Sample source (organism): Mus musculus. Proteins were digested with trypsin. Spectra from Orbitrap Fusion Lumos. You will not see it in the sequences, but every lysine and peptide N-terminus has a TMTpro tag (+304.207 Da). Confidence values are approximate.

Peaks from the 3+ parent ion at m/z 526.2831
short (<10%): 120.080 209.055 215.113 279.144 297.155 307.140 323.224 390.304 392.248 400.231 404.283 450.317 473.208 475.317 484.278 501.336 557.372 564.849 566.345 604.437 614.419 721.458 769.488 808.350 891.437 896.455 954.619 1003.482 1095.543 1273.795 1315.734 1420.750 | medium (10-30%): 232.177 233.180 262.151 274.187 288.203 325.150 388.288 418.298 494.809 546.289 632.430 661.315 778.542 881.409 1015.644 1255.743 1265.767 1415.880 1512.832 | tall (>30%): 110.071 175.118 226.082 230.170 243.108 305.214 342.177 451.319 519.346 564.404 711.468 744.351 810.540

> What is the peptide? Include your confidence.
* LTIHM[+15.9949]DEELR - 0.99

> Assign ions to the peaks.
mz,ion
175.118,y1 +R
288.203,y2 +L
546.289,y4 +EE
661.315,y5 +D
808.350,y6 +M[+15.9949]
473.208,y7++ +H
418.298,b1 +L
519.346,b2 +T
632.430,b3 +I
769.488,b4 +H
744.351,y6-CH4SO
881.409,y7-CH4SO
1095.543,y9-CH4SO
501.336,b2-H2O
614.419,b3-H2O
390.304,a1
604.437,a3
110.071,imm H
305.214,whole tag

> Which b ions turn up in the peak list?
b1, b2, b3 and b4.

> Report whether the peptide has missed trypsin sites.
Count: 0.

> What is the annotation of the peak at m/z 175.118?
Ion: y1. m/z: 175.118. Corresponds to the last residue (R), charge 1+.

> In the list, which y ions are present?
y1, y2, y4, y5, y6 and y7.